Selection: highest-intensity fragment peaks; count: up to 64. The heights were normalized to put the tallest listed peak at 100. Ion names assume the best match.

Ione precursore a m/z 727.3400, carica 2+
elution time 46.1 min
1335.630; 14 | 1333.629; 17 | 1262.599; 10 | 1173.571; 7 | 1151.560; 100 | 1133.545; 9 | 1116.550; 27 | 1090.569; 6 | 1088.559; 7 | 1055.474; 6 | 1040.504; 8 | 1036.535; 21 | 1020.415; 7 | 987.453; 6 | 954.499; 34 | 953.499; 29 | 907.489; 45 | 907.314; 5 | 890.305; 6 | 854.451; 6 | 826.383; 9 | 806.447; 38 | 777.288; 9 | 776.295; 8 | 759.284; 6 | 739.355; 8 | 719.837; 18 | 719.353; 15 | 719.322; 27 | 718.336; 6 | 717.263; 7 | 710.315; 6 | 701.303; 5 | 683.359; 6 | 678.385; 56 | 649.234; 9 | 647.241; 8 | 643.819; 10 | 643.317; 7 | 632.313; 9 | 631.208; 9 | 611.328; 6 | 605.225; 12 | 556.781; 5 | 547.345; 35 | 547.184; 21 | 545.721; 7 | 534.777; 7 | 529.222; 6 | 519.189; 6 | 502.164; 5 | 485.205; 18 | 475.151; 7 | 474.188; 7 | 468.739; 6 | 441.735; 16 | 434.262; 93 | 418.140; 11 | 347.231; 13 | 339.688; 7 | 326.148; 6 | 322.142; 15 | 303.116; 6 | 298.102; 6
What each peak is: 347.231: y3 +SLK, 434.262: y4 +S, 547.345: y5 +I, 678.385: y6 +M, 806.447: y7 +Q, 907.489: y8 +T, 1036.535: y9 +E, 1151.560: y10 +D, 303.116: b2 +C[Propionamide]Q, 418.140: b3 +D, 547.184: b4 +E, 776.295: b6 +TQ, 907.314: b7 +M, 1020.415: b8 +I, 1133.545: y10-H2O, 1262.599: y11-NH3, 631.208: b5-NH3, 890.305: b7-NH3, 519.189: a4, 718.336: precursor-H2O++
Best candidate: C[Propionamide]QDETQMISSLK
Estimated confidence: 99%
Alternatives: none found
Calculated monoisotopic mass: 1452.6589 Da | Matched intensity: 52% | Cleavages seen: 8 of 11 | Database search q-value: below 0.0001 | Neutral mass: 1452.665 Da

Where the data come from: The specimen is from Homo sapiens. Conditions of this sample: material: cerebral cortex; clinical group: Alzheimer disease; extract: sarkosyl-insoluble fraction. Proteolysis was carried out with trypsin. Tandem mass spectra were obtained on timsTOF Pro.